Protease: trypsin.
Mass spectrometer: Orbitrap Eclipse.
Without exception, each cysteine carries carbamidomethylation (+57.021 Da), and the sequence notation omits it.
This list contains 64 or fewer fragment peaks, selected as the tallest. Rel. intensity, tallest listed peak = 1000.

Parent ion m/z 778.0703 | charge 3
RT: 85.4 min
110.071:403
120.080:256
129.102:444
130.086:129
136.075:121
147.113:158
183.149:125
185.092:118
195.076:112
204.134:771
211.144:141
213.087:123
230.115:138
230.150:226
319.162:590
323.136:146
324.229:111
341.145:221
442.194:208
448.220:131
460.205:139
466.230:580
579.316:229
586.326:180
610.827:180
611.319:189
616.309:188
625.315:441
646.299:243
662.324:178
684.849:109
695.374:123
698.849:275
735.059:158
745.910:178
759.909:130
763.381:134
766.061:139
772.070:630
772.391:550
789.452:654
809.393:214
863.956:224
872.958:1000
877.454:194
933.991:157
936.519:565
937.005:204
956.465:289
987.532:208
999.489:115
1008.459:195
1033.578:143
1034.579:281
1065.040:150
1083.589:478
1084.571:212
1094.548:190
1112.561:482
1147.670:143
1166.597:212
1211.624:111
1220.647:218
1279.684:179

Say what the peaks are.
147.113 -> y1 | 204.134 -> y2 | 319.162 -> y3 | 466.230 -> y4 | 579.316 -> y5 | 789.452 -> y7 | 936.519 -> y8 | 1083.589 -> y9 | 1220.647 -> y10 | 610.827 -> y10^2+ | 759.909 -> y13^2+ | 872.958 -> y15^2+ | 937.005 -> y16^2+ | 987.532 -> y17^2+ | 735.059 -> y19^3+ | 460.205 -> b4 | 1112.561 -> b10 | 625.315 -> b11^2+ | 698.849 -> b12^2+ | 877.454 -> b15^2+ | 933.991 -> b16^2+ | 1065.040 -> b18^2+ | 129.102 -> y1-18 | 130.086 -> y1-17 | 448.220 -> y4-18 | 863.956 -> y15-18^2+ | 213.087 -> b2-18 | 341.145 -> b3-18 | 442.194 -> b4-18 | 1094.548 -> b10-18 | 616.309 -> b11-18^2+ | 763.381 -> b13-18^2+ | 1084.571 -> a10 | 772.070 -> parent-18^3+ | 1166.597 -> parent^2+ | 183.149 -> PI-28 internal | 211.144 -> PI internal | 230.115 -> TQ internal | 230.150 -> TK internal | 324.229 -> PII internal | 586.326 -> PIIFN[Deamidated] internal | 662.324 -> PEGQIH internal | 110.071 -> Imm-H | 120.080 -> Imm-F

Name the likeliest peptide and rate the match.
ETQTKPEGQIHFFPIIFN[Deamidated]GK, 0.99